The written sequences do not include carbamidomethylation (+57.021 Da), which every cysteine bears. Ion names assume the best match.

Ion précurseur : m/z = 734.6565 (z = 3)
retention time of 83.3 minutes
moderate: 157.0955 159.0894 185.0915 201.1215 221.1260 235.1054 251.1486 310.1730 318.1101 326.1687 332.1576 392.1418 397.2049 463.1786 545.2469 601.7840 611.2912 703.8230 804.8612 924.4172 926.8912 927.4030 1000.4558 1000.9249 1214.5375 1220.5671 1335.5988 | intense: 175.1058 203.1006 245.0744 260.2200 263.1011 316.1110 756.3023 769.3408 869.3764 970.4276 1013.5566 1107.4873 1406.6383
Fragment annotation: 310.17 [y2] | 397.20 [y3] | 756.30 [y6] | 869.38 [y7] | 970.43 [y8] | 1107.49 [y9] | 1220.57 [y10] | 1335.60 [y11] | 1406.64 [y12] | 703.82 [y12^2+] | 769.34 [y13^2+] | 804.86 [y14^2+] | 926.89 [y16^2+] | 203.10 [b2] | 545.25 [y9-H2O^2+] | 601.78 [y10-H2O^2+] | 185.09 [b2-H2O] | 332.16 [b3-H2O] | 175.11 [a2] | 235.11 [internal-FD-CO] | 245.07 [internal-DE] | 251.15 [internal-LH] | 263.10 [internal-FD] | 316.11 [internal-DEA] | 318.11 [internal-MAD] | 392.14 [internal-FDE] | 463.18 [internal-FDEA]
Ranking:
1. TTFDEAMADLHTLS(fo)EDSYK (probable, 85%)
2. another sequence or form (unlikely, 15%)
Modifications: formylation on S14; Formula: C94H140N22O37S; Monoisotopic mass: 2200.9470 Da; Precursor error: +0.3 ppm; Cleavages seen: 13 of 18; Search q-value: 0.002; Source protein: 14-3-3 protein sigma (SFN, P31947); Neutral mass: 2200.948 Da; Stretches of unproven order: D4-E5, S14-D16, Y18-K19

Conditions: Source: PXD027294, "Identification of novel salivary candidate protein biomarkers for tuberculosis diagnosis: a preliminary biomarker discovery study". Sample organism: Homo sapiens. Sample conditions: material: saliva. The digesting enzyme was trypsin. Acquisition details: instrument Q Exactive, fragmentation HCD.